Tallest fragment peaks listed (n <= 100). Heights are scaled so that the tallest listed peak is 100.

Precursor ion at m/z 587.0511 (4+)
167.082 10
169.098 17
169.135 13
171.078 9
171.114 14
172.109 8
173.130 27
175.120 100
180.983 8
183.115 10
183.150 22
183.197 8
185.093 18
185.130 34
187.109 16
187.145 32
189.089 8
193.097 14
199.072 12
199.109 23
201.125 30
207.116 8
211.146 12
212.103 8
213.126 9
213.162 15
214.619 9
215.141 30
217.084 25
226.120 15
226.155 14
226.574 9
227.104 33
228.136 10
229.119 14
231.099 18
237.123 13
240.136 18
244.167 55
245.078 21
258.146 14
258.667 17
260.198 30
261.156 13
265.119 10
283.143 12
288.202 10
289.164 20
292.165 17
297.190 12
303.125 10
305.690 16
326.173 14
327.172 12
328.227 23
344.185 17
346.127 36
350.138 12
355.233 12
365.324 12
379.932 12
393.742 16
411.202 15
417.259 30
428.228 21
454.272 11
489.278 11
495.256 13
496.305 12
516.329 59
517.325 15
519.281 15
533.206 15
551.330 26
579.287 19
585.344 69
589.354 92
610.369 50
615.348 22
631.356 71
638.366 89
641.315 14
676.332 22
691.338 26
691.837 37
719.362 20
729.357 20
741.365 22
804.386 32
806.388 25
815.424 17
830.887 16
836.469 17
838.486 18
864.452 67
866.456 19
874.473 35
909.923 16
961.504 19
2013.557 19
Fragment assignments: 175.120 = y1, 289.164 = y2, 417.259 = y3, 516.329 = y4, 258.667 = y4^2+, 631.356 = y5, 874.473 = y7, 292.165 = y7^3+, 519.281 = y8^2+, 641.315 = y10^2+, 691.837 = y11^2+, 741.365 = y12^2+, 185.093 = b2, 428.228 = b4, 214.619 = b4^2+, 638.366 = b6, 864.452 = b8, 729.357 = y6-NH3, 167.082 = b2-H2O, 411.202 = b4-NH3, 610.369 = a6, 836.469 = a8, 326.173 = internal PEV, 346.127 = internal TDE, 551.330 = internal PSRPL
Plausible peptides:
1. SPSRPLPEVTDEYKN[Deamidated]DVKNR (0.98)
Modifications: deamidation on N15
Formula: C100H161N29O36
Theoretical neutral mass: 2344.1659 Da
Mass error: +4.0 ppm
Matched intensity: 37%
Source protein: Lupus La protein homolog (Ssb, P32067)
Protein positions: 92-111
Precursor neutral mass: 2344.175 Da
Stretches of unproven order: S1-P2, S3-R4, P5-L6, P7-E8, D11-E12, K14-N15

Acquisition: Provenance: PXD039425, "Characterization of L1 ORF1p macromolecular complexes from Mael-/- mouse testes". The sample is from Mus musculus. Sample details: strain: C57BL/6; material: testis extract; genotype: Mael knockout; time: 3 months of age; treatment: anti-ORF1p immunoprecipitation; rnase treatment: none. Digest: trypsin. MS2 spectra: HCD, acquired on Q Exactive.